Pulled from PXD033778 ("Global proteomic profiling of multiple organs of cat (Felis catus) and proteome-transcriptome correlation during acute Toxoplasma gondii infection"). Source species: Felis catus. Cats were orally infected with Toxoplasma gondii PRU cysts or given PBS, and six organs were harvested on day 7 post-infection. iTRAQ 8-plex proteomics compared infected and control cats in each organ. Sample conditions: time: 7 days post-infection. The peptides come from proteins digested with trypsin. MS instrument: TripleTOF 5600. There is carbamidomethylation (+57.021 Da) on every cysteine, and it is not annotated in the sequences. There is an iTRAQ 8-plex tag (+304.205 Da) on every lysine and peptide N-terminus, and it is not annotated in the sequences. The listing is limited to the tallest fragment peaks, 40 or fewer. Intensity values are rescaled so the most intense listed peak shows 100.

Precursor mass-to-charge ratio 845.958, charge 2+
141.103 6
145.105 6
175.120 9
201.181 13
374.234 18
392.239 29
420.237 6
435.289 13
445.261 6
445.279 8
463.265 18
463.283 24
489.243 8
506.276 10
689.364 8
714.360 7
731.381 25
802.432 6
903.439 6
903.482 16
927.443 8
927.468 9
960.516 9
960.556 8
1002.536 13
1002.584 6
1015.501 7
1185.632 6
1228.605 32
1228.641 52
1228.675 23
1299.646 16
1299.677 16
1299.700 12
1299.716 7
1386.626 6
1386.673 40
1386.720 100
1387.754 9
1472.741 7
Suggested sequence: SAPEVTAPGAPAYR
Estimated probability: 0.99
Mods: only the fixed ones
Elemental formula: C68[13C]7H119N20[15N]O23
Calculated mass: 1689.8993 Da
Matched intensity: 41%
Backbone bonds with an ion: 8 of 13
Organism: Felis catus
What each peak is:
* 175.120 = y1
* 392.239 = b1
* 435.289 = a2
* 445.279 = b2-H2O
* 463.283 = b2
* 489.243 = y4-NH3
* 506.276 = y4
* 689.364 = b4
* 714.360 = y7-NH3
* 731.381 = y7
* 802.432 = y8
* 903.482 = y9
* 960.516 = b7
* 1002.536 = y10
* 1185.632 = b10
* 1228.641 = y12
* 1299.677 = y13